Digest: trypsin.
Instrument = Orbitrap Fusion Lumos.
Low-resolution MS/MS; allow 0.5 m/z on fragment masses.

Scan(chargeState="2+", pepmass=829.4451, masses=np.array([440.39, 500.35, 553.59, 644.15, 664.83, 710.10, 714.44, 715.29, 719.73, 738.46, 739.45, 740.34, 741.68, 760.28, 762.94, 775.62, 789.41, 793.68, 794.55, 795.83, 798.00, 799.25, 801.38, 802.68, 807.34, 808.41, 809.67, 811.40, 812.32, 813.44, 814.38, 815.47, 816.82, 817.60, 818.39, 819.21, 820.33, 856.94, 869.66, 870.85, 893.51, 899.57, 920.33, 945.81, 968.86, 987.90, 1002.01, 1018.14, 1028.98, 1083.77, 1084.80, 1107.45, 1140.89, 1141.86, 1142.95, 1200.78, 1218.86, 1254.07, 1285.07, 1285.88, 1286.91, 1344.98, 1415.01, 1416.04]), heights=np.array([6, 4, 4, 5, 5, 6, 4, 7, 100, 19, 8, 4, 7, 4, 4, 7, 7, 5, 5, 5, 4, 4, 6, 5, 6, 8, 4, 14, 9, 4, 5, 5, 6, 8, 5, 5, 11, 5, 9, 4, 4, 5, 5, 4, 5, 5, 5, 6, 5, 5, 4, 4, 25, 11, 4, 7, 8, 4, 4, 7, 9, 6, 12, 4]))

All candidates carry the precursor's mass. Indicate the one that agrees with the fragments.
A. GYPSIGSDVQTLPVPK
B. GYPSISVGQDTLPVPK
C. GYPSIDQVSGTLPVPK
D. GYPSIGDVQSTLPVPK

Pick D, GYPSIGDVQSTLPVPK.

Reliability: 0.99
Explained peaks: 719.73 (y14²⁺); 1140.89 (y11); 1415.01 (b14); 820.33 (precursor-H2O²⁺); 1141.86 (y11 M+1); 869.66 (y8); 1218.86 (b12); 1200.78 (b12-H2O); 741.68 (y7); 440.39 (y4); 1083.77 (y10); 899.57 (b9-H2O); 968.86 (y9); 500.35 (b5-H2O); 1084.80 (y10 M+1); 870.85 (y8 M+1); 1416.04 (b14 M+1); 553.59 (y5)